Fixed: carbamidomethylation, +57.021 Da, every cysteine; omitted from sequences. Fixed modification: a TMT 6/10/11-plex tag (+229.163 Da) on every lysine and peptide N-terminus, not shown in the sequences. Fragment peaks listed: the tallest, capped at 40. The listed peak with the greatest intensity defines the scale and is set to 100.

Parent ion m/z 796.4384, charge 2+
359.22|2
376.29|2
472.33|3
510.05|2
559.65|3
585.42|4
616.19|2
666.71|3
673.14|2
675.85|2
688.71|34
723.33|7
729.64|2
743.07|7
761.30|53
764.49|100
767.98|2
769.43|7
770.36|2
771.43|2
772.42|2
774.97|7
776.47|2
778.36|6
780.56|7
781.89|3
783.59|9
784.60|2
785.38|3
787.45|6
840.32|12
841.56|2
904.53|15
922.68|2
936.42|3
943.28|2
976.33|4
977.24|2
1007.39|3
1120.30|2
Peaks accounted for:
1007.39: y9
359.22: b1
472.33: b2
585.42: b3
904.53: b6
785.38: y7-18
787.45: p-18^2
Call: ELIGM[+15.9949]DPVAVFR, probable
Molecular formula: C69[13C]4H119N16[15N]O20S
Share of listed intensity explained: 11%
Backbone bonds with an ion: 4 of 11
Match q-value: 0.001
Source protein: Unconventional myosin-IXb (MYO9B, Q13459)
Precursor neutral mass: 1590.862 Da

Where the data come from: Origin (species): Homo sapiens. Recorded for this sample: run type: fraction series; material: hiPSC-derived pancreatic endocrine cells and adult pancreatic islets (mixed in TMT pool); extract: basic pH reversed-phase peptide fraction. The peptides come from proteins digested with trypsin. Which instrument and fragmentation? Orbitrap Fusion and CID. The fragment scans are low resolution (about ±0.5 m/z).